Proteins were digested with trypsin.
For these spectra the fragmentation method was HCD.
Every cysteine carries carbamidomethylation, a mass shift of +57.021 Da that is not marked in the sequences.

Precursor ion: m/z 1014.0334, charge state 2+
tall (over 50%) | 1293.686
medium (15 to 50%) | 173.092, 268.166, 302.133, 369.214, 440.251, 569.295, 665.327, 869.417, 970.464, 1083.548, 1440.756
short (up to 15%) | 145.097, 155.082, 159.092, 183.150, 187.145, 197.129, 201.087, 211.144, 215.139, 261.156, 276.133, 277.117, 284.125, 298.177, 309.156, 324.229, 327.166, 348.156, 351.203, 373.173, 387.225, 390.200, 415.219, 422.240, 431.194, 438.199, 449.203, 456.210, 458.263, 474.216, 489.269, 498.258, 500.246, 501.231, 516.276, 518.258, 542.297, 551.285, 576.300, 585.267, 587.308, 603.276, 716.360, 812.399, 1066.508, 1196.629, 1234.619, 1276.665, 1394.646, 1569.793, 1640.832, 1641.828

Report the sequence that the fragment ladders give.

In neutral form, the 2+ precursor at m/z 1014.0334 has a mass of 2026.052 Da.

y ladder, read from the C-terminal end, beginning with water plus a proton (19.018):
y 390.200: +371.182 = a gap, not read here
y 518.258: +128.058 = Q
y 665.327: +147.069 = F
y 812.399: +147.072 = F
y 869.417: +57.018 = G
y 970.464: +101.047 = T
y 1083.548: +113.084 = L/I
y 1196.629: +113.081 = L/I
y 1293.686: +97.057 = P
y 1440.756: +147.070 = F
y 1569.793: +129.037 = E
y 1640.832: +71.039 = A
MH+ minus the last y ion: 386.23 = a gap, not read here

b fragments, read from the N-terminus, starting with one proton (1.007):
b2 173.092: +172.085 = a gap, perhaps A + T
b4 387.225: +214.133 = a gap, perhaps L/I + T
b5 458.263: +71.038 = A
b6 587.308: +129.045 = E

That gives [gap 172.085][gap 214.133]AEFPLLTGFFQ[gap 371.182]; these steps do not settle the rest. Any L could be I.

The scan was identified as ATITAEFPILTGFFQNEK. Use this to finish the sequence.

AT accounts for the 172.085 gap (calc. 172.085).
IT accounts for the 214.133 gap (calc. 214.132).
NEK accounts for the 371.182 gap (calc. 371.180).
Its calculated mass is 2026.041 Da, and the precursor gives 2026.052.

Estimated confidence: almost certain
Peak annotations:
390.200: y(3)
518.258: y(4)
665.327: y(5)
812.399: y(6)
869.417: y(7)
970.464: y(8)
1083.548: y(9)
1196.629: y(10)
1293.686: y(11)
1440.756: y(12)
1569.793: y(13)
1640.832: y(14)
173.092: b(2)
387.225: b(4)
458.263: b(5)
587.308: b(6)
373.173: y(3)-NH3
500.246: y(4)-H2O
501.231: y(4)-NH3
1276.665: y(11)-NH3
155.082: b(2)-H2O
268.166: b(3)-H2O
369.214: b(4)-H2O
440.251: b(5)-H2O
569.295: b(6)-H2O
716.360: b(7)-H2O
145.097: a(2)
183.150: internal PI-CO
187.145: internal TI-CO
197.129: internal TI-H2O
201.087: internal AE
211.144: internal PI
215.139: internal TI
276.133: internal FQ
277.117: internal EF
284.125: internal TAE-H2O
302.133: internal TAE
324.229: internal PIL
348.156: internal AEF
415.219: internal ITAE
449.203: internal TAEF
1641.828: y(14) iso1